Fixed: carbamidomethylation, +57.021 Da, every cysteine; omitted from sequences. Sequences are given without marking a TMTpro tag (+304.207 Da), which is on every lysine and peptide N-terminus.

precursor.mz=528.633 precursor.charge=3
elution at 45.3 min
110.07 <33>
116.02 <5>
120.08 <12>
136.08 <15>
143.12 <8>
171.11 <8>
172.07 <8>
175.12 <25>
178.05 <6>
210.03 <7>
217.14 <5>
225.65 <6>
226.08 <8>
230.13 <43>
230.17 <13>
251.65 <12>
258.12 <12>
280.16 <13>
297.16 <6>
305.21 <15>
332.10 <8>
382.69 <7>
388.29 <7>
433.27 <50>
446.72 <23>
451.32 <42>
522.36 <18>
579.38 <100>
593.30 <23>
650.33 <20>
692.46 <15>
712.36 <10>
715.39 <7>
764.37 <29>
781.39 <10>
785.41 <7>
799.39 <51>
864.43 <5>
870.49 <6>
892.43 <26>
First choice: QCGNQIGAK
Conf.: confident, 99%
Other candidates: none close
Backbone bonds with an ion: 8 of 8 | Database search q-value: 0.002 | Precursor neutral mass: 1582.877 Da | Termini: one end was not made by the enzyme | Residues whose order the peaks leave open: none
Interpreted peaks: int(IG-CO) at 143.12 | int(IG) at 171.11 | int(GN) at 172.07 | cleaved tag at 305.21 | int(CGN) at 332.10 | b1 at 433.27 | y1 at 451.32 | y2 at 522.36 | y3 at 579.38 | b2 at 593.30 | b3 at 650.33 | y4 at 692.46 | b4 at 764.37 | a5 at 864.43 | b5 at 892.43

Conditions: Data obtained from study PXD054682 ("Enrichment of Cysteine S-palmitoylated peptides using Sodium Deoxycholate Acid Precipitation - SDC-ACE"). Organisms in this study: Acyrthosiphon pisum and Mus musculus. Conditions of this sample: material: tissue membrane protein fraction (pooled TMT mix of six tissues); tmt channels: kidney, heart, brain, liver, brown adipose tissue, white adipose tissue (2 replicates each), tissue mixture; extract: SDC-ACE enriched de-palmitoylated peptides; method: TMTpro labelling, high pH RP fractionation, Orbitrap Exploris 480, HCD; fraction: high pH fraction 05. The peptides come from proteins digested with trypsin. Fragmentation by HCD.